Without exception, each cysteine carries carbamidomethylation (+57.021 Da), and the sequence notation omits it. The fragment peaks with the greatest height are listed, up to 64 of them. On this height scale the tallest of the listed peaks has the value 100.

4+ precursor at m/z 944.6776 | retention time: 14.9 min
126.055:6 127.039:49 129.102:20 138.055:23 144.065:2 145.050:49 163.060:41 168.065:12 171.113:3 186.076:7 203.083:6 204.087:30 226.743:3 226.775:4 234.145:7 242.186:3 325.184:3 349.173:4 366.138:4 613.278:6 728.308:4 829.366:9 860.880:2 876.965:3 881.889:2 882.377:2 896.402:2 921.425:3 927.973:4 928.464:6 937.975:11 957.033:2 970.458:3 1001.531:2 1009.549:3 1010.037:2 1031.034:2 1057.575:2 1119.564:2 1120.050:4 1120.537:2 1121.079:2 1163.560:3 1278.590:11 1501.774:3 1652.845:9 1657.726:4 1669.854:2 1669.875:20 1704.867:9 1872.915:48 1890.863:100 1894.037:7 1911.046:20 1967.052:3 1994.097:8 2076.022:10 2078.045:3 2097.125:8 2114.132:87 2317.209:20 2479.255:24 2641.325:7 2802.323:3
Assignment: no confident match
Measured neutral mass: 3774.681 Da

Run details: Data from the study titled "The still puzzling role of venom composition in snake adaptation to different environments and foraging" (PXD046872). Sample conditions: material: venom (pooled per species); extract: in-solution tryptic digest (FASP); setting: wild-caught, Amazon rainforest. Proteolysis: trypsin. Instrument for these spectra: Orbitrap Exploris 480.